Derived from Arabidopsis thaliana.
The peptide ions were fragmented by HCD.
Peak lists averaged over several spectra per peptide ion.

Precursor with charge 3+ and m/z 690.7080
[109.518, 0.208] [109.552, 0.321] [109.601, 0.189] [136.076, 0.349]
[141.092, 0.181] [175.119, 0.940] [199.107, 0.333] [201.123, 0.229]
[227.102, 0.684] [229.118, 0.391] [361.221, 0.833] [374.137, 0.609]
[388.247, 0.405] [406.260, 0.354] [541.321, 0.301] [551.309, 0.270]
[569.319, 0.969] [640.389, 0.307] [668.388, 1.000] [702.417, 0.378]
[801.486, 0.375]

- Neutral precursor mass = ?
  That works out to 2069.102 Da: (m/z − 1.00728) × 3.

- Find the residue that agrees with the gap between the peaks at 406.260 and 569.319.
  They sit 163.059 apart, and that matches tyrosine (Y) (residue mass 163.063).

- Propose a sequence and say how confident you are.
  1. (itraq8)-TYVPEM(ox)VEVLIDSVR [confident]

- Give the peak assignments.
  - imm. Y, 136.076
- y1, 175.119
- int. PE-CO, 199.107
- int. VE-CO, 201.123
- int. PE, 227.102
- int. VE, 229.118
- y3, 361.221
- int. PEM(ox), 374.137
- b1, 406.260
- a2, 541.321
- b2-H2O, 551.309
- b2, 569.319
- a3, 640.389
- b3, 668.388
- y6, 702.417
- y7, 801.486